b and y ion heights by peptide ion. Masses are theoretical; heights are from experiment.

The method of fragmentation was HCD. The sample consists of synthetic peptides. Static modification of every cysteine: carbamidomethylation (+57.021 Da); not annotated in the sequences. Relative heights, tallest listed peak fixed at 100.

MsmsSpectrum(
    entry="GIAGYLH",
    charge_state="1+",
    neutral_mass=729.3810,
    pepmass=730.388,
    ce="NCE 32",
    moz=[156.0768, 171.1128, 242.1499, 269.1608, 299.1714, 432.2242, 462.2347, 489.2456, 560.2827, 575.3188],
    height=[100, 5, 6, 61, 16, 9, 26, 12, 21, 5],
    label=["y1", "b2", "b3", "y2", "b4", "y3", "b5", "y4", "y5", "b6"]
)

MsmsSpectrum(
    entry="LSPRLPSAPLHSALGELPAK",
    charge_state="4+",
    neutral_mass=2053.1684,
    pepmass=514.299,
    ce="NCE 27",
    moz=[147.1128, 201.1234, 315.2027, 411.5714, 428.2867, 496.6121, 511.7851, 557.3293, 613.0159, 614.3508, 616.8535, 618.6914, 647.7021, 652.3721, 664.3777, 695.8881, 727.4349, 744.4145, 798.4720, 813.9517, 885.5040, 919.5359, 1022.5629],
    height=[3, 19, 8, 2, 4, 1, 7, 1, 14, 7, 7, 100, 33, 1, 2, 2, 3, 1, 4, 2, 7, 1, 2],
    label=["y1", "b2", "y3", "y12+++", "y4", "y15+++", "y10++", "y5", "b18+++", "y6", "y12++", "y18+++", "y19+++", "y13++", "b13++", "y14++", "y7", "y15++", "y8", "b16++", "y9", "b9", "y10"]
)

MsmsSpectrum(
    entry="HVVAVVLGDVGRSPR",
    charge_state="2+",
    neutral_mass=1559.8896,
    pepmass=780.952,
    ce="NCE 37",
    moz=[175.1190, 237.1346, 272.1717, 336.2030, 359.2037, 407.2401, 506.3085, 515.3049, 605.3770, 662.8884, 671.3947, 712.4226, 718.4610, 843.4431, 890.5094, 956.5272, 1046.5994, 1055.5956, 1154.6641, 1225.7012, 1324.7695],
    height=[34, 100, 8, 56, 8, 48, 46, 10, 18, 26, 79, 8, 7, 20, 20, 15, 8, 25, 8, 20, 26],
    label=["y1", "b2", "y2", "b3", "y3", "b4", "b5", "y4", "b6", "y13++", "y6", "y14++", "b7", "y8", "b9", "y9", "b11", "y10", "y11", "y12", "y13"]
)

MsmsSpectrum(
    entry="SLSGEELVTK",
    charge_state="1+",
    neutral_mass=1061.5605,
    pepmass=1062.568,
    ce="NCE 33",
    moz=[147.1128, 201.1234, 248.1605, 288.1554, 345.1768, 347.2289, 460.3130, 474.2195, 589.3555, 603.2620, 716.3461, 718.3981, 775.4196, 815.4146, 862.4517, 916.4622],
    height=[9, 14, 40, 4, 6, 48, 53, 25, 34, 100, 80, 6, 20, 23, 33, 13],
    label=["y1", "b2", "y2", "b3", "b4", "y3", "y4", "b5", "y5", "b6", "b7", "y6", "y7", "b8", "y8", "b9"]
)

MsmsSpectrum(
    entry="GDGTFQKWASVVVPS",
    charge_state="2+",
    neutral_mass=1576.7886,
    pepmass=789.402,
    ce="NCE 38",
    moz=[173.0557, 203.1026, 302.1711, 331.1248, 478.1932, 539.7513, 606.2518, 734.3468, 920.4261, 991.4632, 1078.4952, 1177.5636, 1276.6321],
    height=[1, 100, 4, 3, 2, 1, 3, 5, 6, 5, 6, 5, 2],
    label=["b2", "y2", "y3", "b4", "b5", "b10++", "b6", "b7", "b8", "b9", "b10", "b11", "b12"]
)

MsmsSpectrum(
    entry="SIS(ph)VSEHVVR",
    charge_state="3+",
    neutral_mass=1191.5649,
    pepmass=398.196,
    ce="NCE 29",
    moz=[175.1190, 201.1234, 255.6610, 274.1874, 320.1823, 363.6983, 368.1217, 373.2558, 413.2325, 496.7317, 510.3147, 639.3573, 726.3893, 825.4577],
    height=[59, 30, 50, 46, 10, 84, 5, 91, 20, 12, 98, 43, 100, 4],
    label=["y1", "b2", "y4++", "y2", "y5++", "y6++", "b3", "y3", "y7++", "y8++", "y4", "y5", "y6", "y7"]
)

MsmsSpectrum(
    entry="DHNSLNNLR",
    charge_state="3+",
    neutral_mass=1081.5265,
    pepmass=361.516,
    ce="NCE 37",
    moz=[175.1190, 184.0717, 253.0931, 288.2030, 367.1360, 402.2459, 454.1681, 516.2889],
    height=[56, 5, 100, 19, 56, 19, 27, 33],
    label=["y1", "b3++", "b2", "y2", "b3", "y3", "b4", "y4"]
)

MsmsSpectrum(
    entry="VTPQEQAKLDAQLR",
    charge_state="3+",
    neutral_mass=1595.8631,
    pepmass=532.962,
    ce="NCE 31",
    moz=[175.1190, 201.1234, 358.2085, 416.2616, 422.2560, 457.7745, 487.2987, 521.8038, 586.3251, 602.3256, 650.3544, 655.3409, 698.8808, 715.4097, 749.4046, 843.5047, 914.5418, 1042.6003, 1171.6429],
    height=[2, 24, 1, 1, 1, 1, 10, 2, 11, 10, 11, 1, 100, 9, 6, 3, 3, 2, 3],
    label=["y1", "b2", "y6++", "y3", "y7++", "y8++", "y4", "y9++", "y10++", "y5", "y11++", "b12++", "y12++", "y6", "y13++", "y7", "y8", "y9", "y10"]
)

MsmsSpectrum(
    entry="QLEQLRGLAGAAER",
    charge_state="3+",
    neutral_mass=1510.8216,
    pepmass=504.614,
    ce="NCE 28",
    moz=[175.1190, 242.1499, 287.6508, 371.1925, 375.1987, 446.2358, 450.7541, 503.2572, 505.2931, 507.2962, 571.3254, 574.2944, 604.8409, 635.8467, 687.3784, 692.3888, 744.3999],
    height=[19, 7, 7, 4, 14, 9, 23, 49, 100, 33, 39, 39, 2, 96, 4, 25, 7],
    label=["y1", "b2", "y6++", "b3", "y3", "y4", "y9++", "y5", "b9++", "y10++", "y11++", "y6", "b12++", "y12++", "y7", "y13++", "y8"]
)

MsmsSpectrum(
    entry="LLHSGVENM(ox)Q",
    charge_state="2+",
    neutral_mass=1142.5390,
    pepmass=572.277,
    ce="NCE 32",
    moz=[147.0764, 227.1754, 294.1118, 364.2343, 368.7030, 408.1548, 425.7245, 451.2664, 499.2422, 508.2878, 607.3562, 736.3988, 850.4418, 997.4772],
    height=[75, 8, 49, 64, 7, 13, 24, 19, 26, 21, 60, 63, 100, 34],
    label=["y1", "b2", "y2", "b3", "b7++", "y3", "b8++", "b4", "b9++", "b5", "b6", "b7", "b8", "b9"]
)

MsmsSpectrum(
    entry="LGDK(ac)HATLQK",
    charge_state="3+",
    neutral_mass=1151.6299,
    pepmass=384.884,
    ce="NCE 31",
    moz=[147.1128, 171.1128, 275.1714, 286.1397, 297.1557, 332.6743, 349.2032, 383.1981, 388.2554, 434.2560, 439.7402, 489.3031, 491.7694, 520.2802, 560.3402, 664.3413, 697.3992, 765.3890, 867.5047, 878.4730],
    height=[69, 13, 30, 11, 17, 6, 23, 16, 23, 56, 1, 37, 15, 100, 64, 8, 54, 56, 5, 1],
    label=["y1", "b2", "y2", "b3", "b5++", "b6++", "y6++", "b7++", "y3", "y7++", "b8++", "y4", "y8++", "y9++", "y5", "b6", "y6", "b7", "y7", "b8"]
)

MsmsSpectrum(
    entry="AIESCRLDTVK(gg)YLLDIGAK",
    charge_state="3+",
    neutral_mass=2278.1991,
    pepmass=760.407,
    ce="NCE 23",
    moz=[147.1128, 185.1284, 218.1499, 275.1714, 314.1711, 388.2554, 503.2824, 523.7504, 567.8295, 616.3665, 617.3637, 667.8876, 694.3536, 725.4010, 729.4505, 775.8852, 830.4189, 832.4272, 888.9693, 892.5139, 945.4459, 946.4827, 983.5250, 1003.0248, 1046.4935, 1048.0463, 1134.6517, 1145.5619],
    height=[16, 34, 5, 22, 10, 24, 30, 16, 40, 23, 18, 16, 54, 9, 27, 9, 10, 18, 12, 71, 23, 33, 39, 11, 20, 100, 28, 45],
    label=["y1", "b2", "y2", "y3", "b3", "y4", "y5", "b9++", "y9++", "y6", "y10++", "y11++", "b11++", "y12++", "y7", "b12++", "b7", "b13++", "b14++", "y8", "b8", "b15++", "y16++", "b16++", "b9", "y17++", "y9", "b10"]
)